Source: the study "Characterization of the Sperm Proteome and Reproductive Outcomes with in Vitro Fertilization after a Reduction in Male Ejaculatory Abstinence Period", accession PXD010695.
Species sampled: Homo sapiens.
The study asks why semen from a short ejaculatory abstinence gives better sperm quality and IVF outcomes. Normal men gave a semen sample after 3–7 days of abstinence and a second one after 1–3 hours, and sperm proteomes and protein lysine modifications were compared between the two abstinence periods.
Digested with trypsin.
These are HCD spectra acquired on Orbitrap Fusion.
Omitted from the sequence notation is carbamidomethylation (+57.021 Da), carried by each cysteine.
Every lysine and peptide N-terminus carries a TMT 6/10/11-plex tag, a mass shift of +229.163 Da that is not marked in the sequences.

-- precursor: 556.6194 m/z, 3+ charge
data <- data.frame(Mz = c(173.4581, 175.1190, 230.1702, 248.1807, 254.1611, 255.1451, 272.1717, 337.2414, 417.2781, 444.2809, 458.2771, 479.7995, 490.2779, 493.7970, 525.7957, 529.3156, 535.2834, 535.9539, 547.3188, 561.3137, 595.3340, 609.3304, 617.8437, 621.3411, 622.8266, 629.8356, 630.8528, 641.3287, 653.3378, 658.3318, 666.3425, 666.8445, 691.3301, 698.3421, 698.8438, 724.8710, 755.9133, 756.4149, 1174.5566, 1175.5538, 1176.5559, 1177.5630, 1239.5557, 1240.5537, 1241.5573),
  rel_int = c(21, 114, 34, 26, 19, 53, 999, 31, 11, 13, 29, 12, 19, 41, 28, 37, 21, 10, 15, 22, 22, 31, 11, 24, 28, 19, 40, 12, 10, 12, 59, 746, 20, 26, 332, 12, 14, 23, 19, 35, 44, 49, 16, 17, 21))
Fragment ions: 175.1190 = y1, 230.1702 = tag ion, 254.1611 = y2-H2O, 255.1451 = y2-NH3, 272.1717 = y2, 490.2779 = b4^2+, 525.7957 = b5^2+, 535.2834 = parent-CH4SO^3+, 561.3137 = b6^2+, 641.3287 = b7^2+, 698.8438 = b8^2+
Possible sequences:
#1 KNMM(+15.99)AACDPR 0.55
#2 KNM(+15.99)MAACDPR 0.45
Measured neutral mass: 1666.836 Da